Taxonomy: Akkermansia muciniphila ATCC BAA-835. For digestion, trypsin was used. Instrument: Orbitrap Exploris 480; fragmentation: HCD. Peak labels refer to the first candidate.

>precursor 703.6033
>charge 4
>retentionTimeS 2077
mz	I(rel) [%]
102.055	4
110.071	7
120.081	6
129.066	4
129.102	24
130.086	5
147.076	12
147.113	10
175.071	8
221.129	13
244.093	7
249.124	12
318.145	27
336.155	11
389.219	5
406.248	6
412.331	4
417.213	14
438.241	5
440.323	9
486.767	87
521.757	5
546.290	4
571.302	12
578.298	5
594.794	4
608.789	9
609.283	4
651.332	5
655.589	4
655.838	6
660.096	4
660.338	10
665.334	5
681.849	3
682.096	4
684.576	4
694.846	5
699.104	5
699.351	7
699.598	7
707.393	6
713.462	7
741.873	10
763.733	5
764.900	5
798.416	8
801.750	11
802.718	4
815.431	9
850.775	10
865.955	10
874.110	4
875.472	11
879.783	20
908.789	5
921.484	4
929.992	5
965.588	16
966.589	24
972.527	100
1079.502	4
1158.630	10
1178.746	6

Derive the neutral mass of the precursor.
2810.384 Da, where the mass equals 4 times (m/z − 1.00728).

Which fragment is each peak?
- 129.102: y1-H2O
- 879.783: y21^3
- 571.302: int(EWVR)
- 147.076: a2
- 801.750: y19^3
- 660.338: y10^2
- 850.775: y20^3
- 147.113: y1
- 741.873: y11^2
- 608.789: b11^2
- 175.071: b2
- 798.416: y12^2
- 699.351: precursor-NH3^4
- 244.093: b3-H2O
- 110.071: H immonium
- 699.598: precursor-NH3^4 13C
- 406.248: y3
- 120.081: F immonium
- 130.086: y1-NH3
- 651.332: y10-H2O^2
- 665.334: b12^2
- 763.733: y18^3
- 578.298: y13^3
- 389.219: y3-NH3
- 699.104: precursor-H2O^4
- 908.789: y22^3
- 1079.502: b10
- 594.794: y9-H2O^2
- 546.290: y8^2
- 102.055: E immonium
- 682.096: y22^4 13C
- 802.718: b20^3
- 681.849: y22^4

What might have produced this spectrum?
#1 SSSFNTGRIEHLYLDEWVRDMKK (99%)
Probable co-eluting peptide: TFSVPPGFQSALR/2 at m/z 703.88, with b2 249.124, b3 336.155, y8 875.472, y9 972.527, y11 1158.630